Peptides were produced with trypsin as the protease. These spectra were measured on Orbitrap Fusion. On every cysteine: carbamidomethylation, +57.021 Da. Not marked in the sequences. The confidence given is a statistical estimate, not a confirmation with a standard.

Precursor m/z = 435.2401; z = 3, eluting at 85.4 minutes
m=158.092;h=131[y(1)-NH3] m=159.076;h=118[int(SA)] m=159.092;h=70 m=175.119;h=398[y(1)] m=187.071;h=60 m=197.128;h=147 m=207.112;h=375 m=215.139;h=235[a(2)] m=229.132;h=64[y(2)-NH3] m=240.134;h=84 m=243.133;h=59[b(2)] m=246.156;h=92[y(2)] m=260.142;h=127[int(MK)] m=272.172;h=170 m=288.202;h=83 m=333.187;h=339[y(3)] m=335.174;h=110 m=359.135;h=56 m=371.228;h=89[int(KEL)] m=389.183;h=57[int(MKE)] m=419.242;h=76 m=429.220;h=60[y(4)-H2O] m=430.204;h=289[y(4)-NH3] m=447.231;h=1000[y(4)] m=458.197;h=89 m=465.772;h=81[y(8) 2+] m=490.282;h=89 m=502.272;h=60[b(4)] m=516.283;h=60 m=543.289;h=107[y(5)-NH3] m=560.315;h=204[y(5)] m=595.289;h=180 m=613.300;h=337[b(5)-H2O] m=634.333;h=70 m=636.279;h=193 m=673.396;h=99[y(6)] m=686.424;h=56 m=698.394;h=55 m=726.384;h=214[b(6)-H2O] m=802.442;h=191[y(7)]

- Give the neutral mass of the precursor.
  Neutral mass = 3 × (m/z − 1.00728) = 1302.698 Da.

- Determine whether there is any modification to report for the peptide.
  No, nothing to report.

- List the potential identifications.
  {"ELMKELLNSAR": "99%"}

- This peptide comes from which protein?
  Rhamnosyl transferase (SPO3502, Q5LMR1, Ruegeria pomeroyi), residues 105 to 115.

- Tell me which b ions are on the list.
  b2 and b4.

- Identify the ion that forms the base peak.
  The peak at m/z 447.231 belongs to y(4), i.e. the last 4 residues (NSAR), charge 1+.

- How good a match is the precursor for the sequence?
  Calc. m/z 435.2395, error +1.5 ppm.